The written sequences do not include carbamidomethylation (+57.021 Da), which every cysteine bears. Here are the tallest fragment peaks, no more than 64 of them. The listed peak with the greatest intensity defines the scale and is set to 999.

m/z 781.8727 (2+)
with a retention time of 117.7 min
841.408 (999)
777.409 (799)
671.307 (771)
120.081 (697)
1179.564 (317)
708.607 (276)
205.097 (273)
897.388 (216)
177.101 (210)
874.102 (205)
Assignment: FGSTSEIGIFEM(+15.99)TK (uncertain, 60%); other (uncertain, 40%)
Observed mass: 1561.731 Da
Matched peaks: 120.081 (imm F) | 177.101 (a2) | 205.097 (b2) | 671.307 (y5) | 777.409 (y7-64) | 841.408 (y7)

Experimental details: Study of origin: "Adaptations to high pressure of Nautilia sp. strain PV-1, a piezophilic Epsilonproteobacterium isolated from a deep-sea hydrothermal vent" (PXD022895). This sample is of Nautilia sp. PV-1 origin. The sample: strain: PV-1; material: cells; genome: NZ_CP026530. Digestion protease: trypsin. Instrument: Q Exactive HF.